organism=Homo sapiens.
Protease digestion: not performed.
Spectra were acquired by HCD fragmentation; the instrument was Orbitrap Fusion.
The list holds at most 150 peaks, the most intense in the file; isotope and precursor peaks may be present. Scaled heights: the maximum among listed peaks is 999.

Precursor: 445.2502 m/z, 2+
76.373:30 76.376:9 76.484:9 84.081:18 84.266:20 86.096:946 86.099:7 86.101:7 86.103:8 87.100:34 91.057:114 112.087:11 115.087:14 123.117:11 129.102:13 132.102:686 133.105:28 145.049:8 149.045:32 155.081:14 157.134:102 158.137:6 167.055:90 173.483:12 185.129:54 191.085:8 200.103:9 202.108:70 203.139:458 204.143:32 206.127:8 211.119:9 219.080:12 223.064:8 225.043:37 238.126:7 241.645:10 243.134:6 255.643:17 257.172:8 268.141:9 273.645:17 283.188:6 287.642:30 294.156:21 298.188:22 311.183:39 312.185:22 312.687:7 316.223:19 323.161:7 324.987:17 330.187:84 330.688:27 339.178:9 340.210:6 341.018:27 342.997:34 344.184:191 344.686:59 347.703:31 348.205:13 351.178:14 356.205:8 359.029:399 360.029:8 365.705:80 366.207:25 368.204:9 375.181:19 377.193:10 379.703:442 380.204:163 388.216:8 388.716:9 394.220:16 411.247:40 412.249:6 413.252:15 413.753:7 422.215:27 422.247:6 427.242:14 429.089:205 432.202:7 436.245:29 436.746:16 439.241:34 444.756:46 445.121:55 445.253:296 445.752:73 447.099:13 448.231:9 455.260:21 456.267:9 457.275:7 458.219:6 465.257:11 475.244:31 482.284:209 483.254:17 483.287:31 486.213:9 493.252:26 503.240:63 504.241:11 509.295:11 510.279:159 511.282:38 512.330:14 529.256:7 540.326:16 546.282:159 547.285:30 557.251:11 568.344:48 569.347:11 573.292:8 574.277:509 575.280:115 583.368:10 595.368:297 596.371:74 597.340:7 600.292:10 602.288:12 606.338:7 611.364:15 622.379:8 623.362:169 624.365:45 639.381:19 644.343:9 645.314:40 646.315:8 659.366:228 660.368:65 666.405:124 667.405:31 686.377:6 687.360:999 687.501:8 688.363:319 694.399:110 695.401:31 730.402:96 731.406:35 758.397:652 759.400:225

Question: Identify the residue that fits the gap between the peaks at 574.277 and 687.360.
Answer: Spacing 113.083 -> leucine or isoleucine (L/I), residue mass 113.084.

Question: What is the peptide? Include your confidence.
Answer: M[Oxidation]ARGAALAL, probability 0.99

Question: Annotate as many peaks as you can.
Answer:
m/z 86.096: imm(L/I)
m/z 112.087: imm(R-NH3)
m/z 132.102: y1+
m/z 133.105: y1+ M+1
m/z 155.081: b2-CH4SO+
m/z 185.129: y2-H2O+
m/z 191.085: a2+
m/z 200.103: internal GAA
m/z 203.139: y2+
m/z 204.143: y2+ M+1
m/z 219.080: b2+
m/z 287.642: b6++
m/z 311.183: b3-CH4SO+
m/z 316.223: y3+
m/z 344.184: b7++
m/z 344.686: b7++ M+1
m/z 356.205: internal ARGA
m/z 368.204: b4-CH4SO+
m/z 375.181: b3+
m/z 379.703: b8++
m/z 380.204: b8++ M+1
m/z 413.252: precursor-CH4SO++
m/z 413.753: precursor-CH4SO++ M+1
m/z 432.202: b4+
m/z 436.245: precursor-H2O++
m/z 436.746: precursor-H2O++ M+1
m/z 439.241: b5-CH4SO+
m/z 445.253: precursor++
m/z 445.752: precursor++ M+1
m/z 475.244: a5+
m/z 486.213: b5-NH3+
m/z 503.240: b5+
m/z 504.241: b5+ M+1
m/z 510.279: b6-CH4SO+
m/z 511.282: b6-CH4SO+ M+1
m/z 546.282: a6+
m/z 547.285: a6+ M+1
m/z 557.251: b6-NH3+
m/z 574.277: b6+
m/z 575.280: b6+ M+1
m/z 623.362: b7-CH4SO+
m/z 624.365: b7-CH4SO+ M+1
m/z 659.366: a7+
m/z 660.368: a7+ M+1
m/z 687.360: b7+
m/z 688.363: b7+ M+1
m/z 694.399: b8-CH4SO+
m/z 695.401: b8-CH4SO+ M+1
m/z 730.402: a8+
m/z 731.406: a8+ M+1
m/z 758.397: b8+
m/z 759.400: b8+ M+1

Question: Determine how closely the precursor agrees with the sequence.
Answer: Calc. m/z 445.2498, error +0.8 ppm.

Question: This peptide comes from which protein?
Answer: CD99 antigen (CD99, P14209), residues 1 to 9.